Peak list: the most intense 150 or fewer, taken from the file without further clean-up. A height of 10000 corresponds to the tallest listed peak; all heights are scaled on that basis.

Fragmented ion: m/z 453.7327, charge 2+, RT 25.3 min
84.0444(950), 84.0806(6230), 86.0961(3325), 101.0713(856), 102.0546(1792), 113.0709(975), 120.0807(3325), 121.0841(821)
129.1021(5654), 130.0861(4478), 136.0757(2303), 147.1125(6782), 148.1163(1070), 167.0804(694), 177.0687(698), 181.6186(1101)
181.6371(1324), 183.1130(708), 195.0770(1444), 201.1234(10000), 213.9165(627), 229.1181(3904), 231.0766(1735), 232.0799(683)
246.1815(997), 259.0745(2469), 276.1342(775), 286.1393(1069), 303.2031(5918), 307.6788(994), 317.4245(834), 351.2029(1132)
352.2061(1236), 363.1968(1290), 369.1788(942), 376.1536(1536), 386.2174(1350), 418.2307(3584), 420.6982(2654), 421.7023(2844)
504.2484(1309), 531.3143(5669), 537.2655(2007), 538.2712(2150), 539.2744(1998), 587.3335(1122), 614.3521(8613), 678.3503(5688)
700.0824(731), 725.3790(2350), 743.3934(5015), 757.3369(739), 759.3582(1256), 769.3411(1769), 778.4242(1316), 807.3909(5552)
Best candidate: VEM(+15.99)LDGVK
Confidence in the match: 0.99
Not ruled out: none in contention
Molecular formula: C38H67N9O14S | Calculated mass: 905.4528 Da | Precursor mass error: -2.2 ppm | Backbone bonds with an ion: 7 of 7 | Measured neutral mass: 905.451 Da
Assignments: [(201.1234, "a2+"), (614.3521, "y6-CH4SO+"), (147.1125, "y1+"), (84.0806, "immonium K-NH3"), (303.2031, "y3+"), (678.3503, "y6+"), (531.3143, "y5+"), (129.1021, "y1-H2O+"), (807.3909, "y7+"), (743.3934, "y7-CH4SO+"), (130.0861, "y1-NH3+"), (229.1181, "b2+"), (418.2307, "y4+"), (86.0961, "immonium L/I"), (102.0546, "immonium E"), (376.1536, "b3+"), (148.1163, "y1+ isotope"), (286.1393, "internal LDG"), (246.1815, "y2+"), (84.0444, "immonium E-H2O")]

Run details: Derived from Arabidopsis thaliana. Sample conditions: genotype: DCS3 overexpression (HA tag); treatment: immunoprecipitation bait DCS3 (HA tag). Proteins were proteolysed with trypsin. MS instrument: Orbitrap Fusion | fragmentation: HCD.